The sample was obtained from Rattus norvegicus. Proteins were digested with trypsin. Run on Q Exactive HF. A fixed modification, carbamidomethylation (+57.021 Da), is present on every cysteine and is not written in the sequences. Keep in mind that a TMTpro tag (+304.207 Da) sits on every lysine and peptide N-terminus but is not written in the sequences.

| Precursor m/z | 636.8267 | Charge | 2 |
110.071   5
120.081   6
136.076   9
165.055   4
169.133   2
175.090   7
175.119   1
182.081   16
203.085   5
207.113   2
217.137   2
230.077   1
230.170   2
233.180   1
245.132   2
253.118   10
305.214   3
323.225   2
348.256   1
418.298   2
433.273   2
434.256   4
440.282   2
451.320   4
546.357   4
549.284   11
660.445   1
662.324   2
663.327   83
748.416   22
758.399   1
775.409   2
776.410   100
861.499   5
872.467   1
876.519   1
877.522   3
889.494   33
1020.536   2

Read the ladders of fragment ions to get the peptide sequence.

Since the precursor at m/z 636.8267 has charge 2+, its neutral mass is 1271.639 Da.

The b-ion series, read from the N-terminus, with a start of 1.007 (one proton):
b1 434.256: +433.249 = E with the terminal +304.21
b2 549.284: +115.028 = D
b3 663.327: +114.043 = N
b4 776.410: +113.083 = L/I
b5 889.494: +113.084 = L/I
b6 1020.536: +131.042 = M
Mass difference, last b ion to MH+ minus H2O: 234.10 = a gap (could be A + Y, or F + S, or H + P, in either order)

What the steps support is EDNLLM<gap 234.10>; they leave the rest open. L = Leu or Ile.

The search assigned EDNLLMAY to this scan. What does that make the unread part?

AY weighs 234.100, for the gap of 234.10.
Whole peptide: calculated 1271.639 Da, measured 1271.639.

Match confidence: 99%
Peak assignments:
Y immonium	136.076
internal MA-28	175.090
y1	182.081
internal MA	203.085
internal LM-28	217.137
internal DN	230.077
internal LM	245.132
y2	253.118
cleaved tag	305.214
b1	434.256
b2	549.284
b3	663.327
a4	748.416
b4-18	758.399
b4	776.410
a5	861.499
b5-17	872.467
b5	889.494
b6	1020.536